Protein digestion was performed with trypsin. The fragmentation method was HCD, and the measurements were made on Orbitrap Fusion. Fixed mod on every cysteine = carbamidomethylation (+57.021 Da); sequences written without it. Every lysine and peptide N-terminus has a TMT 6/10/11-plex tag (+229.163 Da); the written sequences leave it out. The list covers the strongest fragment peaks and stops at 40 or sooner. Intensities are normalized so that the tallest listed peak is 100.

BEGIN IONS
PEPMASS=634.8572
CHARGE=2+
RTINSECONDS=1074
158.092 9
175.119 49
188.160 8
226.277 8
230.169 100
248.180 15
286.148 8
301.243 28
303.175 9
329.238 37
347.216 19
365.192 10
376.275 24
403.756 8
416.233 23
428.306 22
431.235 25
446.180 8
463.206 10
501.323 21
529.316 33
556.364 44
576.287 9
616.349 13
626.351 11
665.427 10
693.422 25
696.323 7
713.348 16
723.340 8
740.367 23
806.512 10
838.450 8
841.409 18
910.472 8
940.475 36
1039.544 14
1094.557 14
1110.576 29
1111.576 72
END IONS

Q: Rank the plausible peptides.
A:
- VVQHLCQR | confident

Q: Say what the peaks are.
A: y1-NH3 158.09, y1 175.12, cleaved tag 230.17, y2-NH3 286.15, a1 301.24, y2 303.18, b1 329.24, b4(2+) 347.22, int(VQH) 365.19, b5(2+) 403.76, b2 428.31, y3-NH3 446.18, y3 463.21, b3 556.36, y4 576.29, a4 665.43, b4 693.42, y5-NH3 696.32, y5 713.35, b5 806.51, y6 841.41, y7 940.48